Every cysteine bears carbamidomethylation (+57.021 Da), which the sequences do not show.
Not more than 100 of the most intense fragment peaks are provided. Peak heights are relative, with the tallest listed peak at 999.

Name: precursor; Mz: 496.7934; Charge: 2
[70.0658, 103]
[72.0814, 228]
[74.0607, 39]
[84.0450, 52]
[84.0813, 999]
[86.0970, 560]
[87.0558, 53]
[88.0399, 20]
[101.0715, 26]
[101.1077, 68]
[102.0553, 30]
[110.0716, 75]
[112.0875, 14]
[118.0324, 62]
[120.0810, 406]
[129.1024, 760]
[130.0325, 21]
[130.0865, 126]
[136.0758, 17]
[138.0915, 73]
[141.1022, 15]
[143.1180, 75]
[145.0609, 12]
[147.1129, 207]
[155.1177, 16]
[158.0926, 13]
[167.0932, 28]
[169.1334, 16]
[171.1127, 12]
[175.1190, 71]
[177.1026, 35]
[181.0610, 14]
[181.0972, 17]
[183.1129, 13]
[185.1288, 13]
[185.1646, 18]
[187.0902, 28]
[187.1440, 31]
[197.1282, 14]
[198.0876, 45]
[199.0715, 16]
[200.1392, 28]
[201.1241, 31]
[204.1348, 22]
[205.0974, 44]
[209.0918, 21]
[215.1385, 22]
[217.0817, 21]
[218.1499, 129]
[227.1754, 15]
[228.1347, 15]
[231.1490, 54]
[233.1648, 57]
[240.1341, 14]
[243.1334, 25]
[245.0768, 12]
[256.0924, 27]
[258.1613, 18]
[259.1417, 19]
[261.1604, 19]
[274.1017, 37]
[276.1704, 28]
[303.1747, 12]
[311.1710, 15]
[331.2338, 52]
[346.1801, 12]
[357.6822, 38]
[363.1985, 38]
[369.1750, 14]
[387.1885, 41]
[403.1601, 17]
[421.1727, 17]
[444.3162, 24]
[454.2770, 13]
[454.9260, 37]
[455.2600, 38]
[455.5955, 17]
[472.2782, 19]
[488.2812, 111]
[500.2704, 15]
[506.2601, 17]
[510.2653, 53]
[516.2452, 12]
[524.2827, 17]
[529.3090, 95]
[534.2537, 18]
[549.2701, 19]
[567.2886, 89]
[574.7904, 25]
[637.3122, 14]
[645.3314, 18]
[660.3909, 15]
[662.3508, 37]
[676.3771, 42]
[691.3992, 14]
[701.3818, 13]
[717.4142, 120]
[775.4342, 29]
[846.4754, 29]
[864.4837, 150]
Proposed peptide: KFGSELLAK (firm)
Chemical formula: C46H77N11O13; Theoretical neutral mass: 991.5702 Da; Precursor error: +2.0 ppm; Share of listed intensity explained: 65%; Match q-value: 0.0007; Cleavage: one end was not made by the enzyme
Peak assignments: 84.0813 is immonium K-NH3; 129.1024 is y1-H2O; 86.0970 is immonium L/I; 120.0810 is immonium F; 147.1129 is y1; 864.4837 is y8; 218.1499 is y2; 130.0865 is y1-NH3; 717.4142 is y7; 488.2812 is precursor-NH3²⁺; 101.1077 is a1; 331.2338 is y3; 84.0450 is immonium E-H2O; 387.1885 is internal-GSEL; 274.1017 is internal-GSE; 662.3508 is b6; 201.1241 is y2-NH3; 102.0553 is immonium E; 775.4342 is b7; 846.4754 is b8; 276.1704 is b2; 200.1392 is y2-H2O; 256.0924 is internal-GSE-H2O; 444.3162 is y4; 259.1417 is b2-NH3; 549.2701 is b5; 258.1613 is b2-H2O; 421.1727 is internal-FGSE; 660.3909 is y6

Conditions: Experimental condition: method: data-dependent acquisition. Protein digestion was performed with trypsin. Tandem mass spectra were obtained by HCD.